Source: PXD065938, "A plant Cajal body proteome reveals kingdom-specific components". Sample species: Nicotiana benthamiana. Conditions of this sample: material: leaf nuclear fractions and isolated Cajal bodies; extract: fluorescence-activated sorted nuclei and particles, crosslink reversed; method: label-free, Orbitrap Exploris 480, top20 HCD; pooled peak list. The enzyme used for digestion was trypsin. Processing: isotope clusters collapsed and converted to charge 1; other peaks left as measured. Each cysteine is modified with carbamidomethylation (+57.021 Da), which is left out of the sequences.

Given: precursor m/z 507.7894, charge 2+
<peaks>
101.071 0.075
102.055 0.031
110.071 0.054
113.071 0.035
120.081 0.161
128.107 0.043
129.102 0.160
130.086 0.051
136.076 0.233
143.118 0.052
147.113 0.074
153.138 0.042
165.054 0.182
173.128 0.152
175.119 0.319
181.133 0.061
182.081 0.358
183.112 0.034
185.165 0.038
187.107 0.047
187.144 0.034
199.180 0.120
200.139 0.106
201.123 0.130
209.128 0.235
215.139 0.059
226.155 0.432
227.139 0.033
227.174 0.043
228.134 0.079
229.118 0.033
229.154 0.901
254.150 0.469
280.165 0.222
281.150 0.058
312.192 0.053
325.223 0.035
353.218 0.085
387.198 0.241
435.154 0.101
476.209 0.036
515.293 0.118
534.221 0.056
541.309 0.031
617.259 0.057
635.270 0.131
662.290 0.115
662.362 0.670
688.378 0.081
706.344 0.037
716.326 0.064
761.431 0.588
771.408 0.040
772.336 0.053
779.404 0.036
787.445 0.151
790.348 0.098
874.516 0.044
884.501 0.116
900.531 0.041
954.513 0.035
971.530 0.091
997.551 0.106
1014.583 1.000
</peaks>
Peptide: [+26.0157]-NLVFKPDR
Probability: 65%
Competing matches: anything else (35%)
Fragment annotation: a1+ = 113.071, imm. F = 120.081, y1+ = 175.119, a2+ = 226.155, b2+ = 254.150, a3+ = 325.223, b3+ = 353.218, y3+ = 387.198, y4+ = 515.293, y5+ = 662.362, y6+ = 761.431, y7+ = 874.516